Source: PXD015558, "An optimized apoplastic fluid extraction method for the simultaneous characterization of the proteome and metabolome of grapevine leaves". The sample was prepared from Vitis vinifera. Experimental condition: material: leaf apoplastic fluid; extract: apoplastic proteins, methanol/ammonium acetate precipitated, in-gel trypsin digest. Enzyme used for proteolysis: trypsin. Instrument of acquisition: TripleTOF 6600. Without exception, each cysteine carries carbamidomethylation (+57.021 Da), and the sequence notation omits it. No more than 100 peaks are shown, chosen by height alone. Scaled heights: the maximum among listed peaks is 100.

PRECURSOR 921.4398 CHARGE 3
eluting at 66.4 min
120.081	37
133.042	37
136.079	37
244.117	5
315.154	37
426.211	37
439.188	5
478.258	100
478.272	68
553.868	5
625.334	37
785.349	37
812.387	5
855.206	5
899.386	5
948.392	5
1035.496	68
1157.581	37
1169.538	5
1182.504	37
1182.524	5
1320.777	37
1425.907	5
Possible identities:
1) GPM[Oxidation]SLLSQSGSLYSGVFSYCFPSFK 0.90
Mods: oxidation on M3 | Theoretical neutral mass: 2761.2768 Da | Explained intensity: 57% | Backbone bonds with an ion: 6 of 24 | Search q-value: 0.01 | Order taken from the database: G1-V16, P22-K25
Ions assigned: 478.272: y4, 1035.496: y8, 120.081: Imm-F, 133.042: Imm-C(cam), 136.079: Imm-Y, 625.334: y5, 785.349: y6, 1157.581: b12-NH3, 812.387: b8-H2O, 948.392: y7, 1182.524: y9